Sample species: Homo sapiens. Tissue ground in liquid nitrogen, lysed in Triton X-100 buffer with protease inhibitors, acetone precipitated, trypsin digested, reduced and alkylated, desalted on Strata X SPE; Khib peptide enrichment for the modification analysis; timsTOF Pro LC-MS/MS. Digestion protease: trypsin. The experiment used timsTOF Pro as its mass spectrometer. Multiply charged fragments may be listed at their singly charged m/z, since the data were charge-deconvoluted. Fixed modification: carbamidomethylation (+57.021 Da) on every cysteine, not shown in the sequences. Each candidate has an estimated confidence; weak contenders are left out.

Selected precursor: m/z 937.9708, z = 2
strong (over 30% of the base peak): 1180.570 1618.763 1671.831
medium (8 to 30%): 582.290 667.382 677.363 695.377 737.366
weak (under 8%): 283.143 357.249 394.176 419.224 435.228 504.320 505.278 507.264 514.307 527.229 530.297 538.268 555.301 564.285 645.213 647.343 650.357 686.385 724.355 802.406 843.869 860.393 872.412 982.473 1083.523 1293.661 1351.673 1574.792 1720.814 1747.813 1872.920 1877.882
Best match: YFTLGLPTGSTPLGCYK (90%)
Modifications: only the fixed ones; Precursor error: -0.7 ppm; Observed mass: 1873.927 Da; Order not fixed by the main ion series: Y1-G5, G9-T11, P12-L13, G14-K17
Fragment matches: 527.229: y4; 737.366: y6; 982.473: y9; 1083.523: y10; 1180.570: y11; 1293.661: y12; 582.290: b5; 695.377: b6; 394.176: b3-H2O; 507.264: b4-H2O; 564.285: b5-H2O; 677.363: b6-H2O; 283.143: a2; 667.382: a6